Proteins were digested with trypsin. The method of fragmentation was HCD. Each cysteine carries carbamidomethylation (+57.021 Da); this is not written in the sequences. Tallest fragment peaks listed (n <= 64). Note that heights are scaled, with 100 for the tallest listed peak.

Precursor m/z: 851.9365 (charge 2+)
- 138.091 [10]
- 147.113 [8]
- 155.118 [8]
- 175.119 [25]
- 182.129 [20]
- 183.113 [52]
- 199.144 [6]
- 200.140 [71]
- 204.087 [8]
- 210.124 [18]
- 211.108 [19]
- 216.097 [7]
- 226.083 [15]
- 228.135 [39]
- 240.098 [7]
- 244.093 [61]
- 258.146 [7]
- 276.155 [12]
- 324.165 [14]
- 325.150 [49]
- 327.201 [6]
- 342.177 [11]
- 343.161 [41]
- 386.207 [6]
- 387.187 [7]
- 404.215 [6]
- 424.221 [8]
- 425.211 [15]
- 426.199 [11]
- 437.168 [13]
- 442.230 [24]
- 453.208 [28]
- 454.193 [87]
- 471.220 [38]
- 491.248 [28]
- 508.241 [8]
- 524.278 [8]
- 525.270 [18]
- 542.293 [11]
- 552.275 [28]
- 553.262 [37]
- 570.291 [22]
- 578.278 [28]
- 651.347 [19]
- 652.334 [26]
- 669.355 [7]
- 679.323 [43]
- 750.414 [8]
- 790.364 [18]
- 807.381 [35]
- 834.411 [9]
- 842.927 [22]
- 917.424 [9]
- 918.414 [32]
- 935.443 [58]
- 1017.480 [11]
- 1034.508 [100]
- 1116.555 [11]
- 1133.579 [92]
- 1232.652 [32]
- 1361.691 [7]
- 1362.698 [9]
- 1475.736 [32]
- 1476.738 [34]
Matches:
#1 QVNEVVVQQTSSQEK (prob. 0.99)
Modified residues: none | Calculated mass: 1701.8533 Da | Cleavages seen: 13 of 14 | Order not shown by the fragments: Q1-V2
What each peak is:
y9 1034.508
y10 1133.579
b4-NH3 454.193
a2 200.140
int NE 244.093
y8 935.443
b3-NH3 325.150
y6 679.323
int VNE 343.161
b2 228.135
b4 471.220
b5-NH3 553.262
y7 807.381
y13 13C 1476.738
y11 1232.652
y8-NH3 918.414
y13 1475.736
y4 491.248
b4-H2O 453.208
b5-H2O 552.275
y5 578.278
b6-NH3 652.334
int VNEV 442.230
parent-H2O++ 842.927
b5 570.291
b6-H2O 651.347
b2-NH3 211.108
b2-H2O 210.124
y7-NH3 790.364
int NE-H2O 226.083
b3-H2O 324.165
y2 276.155
y9-NH3 1017.480
y10-NH3 1116.555
b3 342.177
a5 542.293
y12 13C 1362.698
y8-H2O 917.424
y1 147.113
b7-H2O 750.414
y12 1361.691
int SQ 216.097
y3-NH3 387.187
y2-H2O 258.146
b6 669.355
int VVQ 327.201
y3 404.215
int VV 199.144
y3-H2O 386.207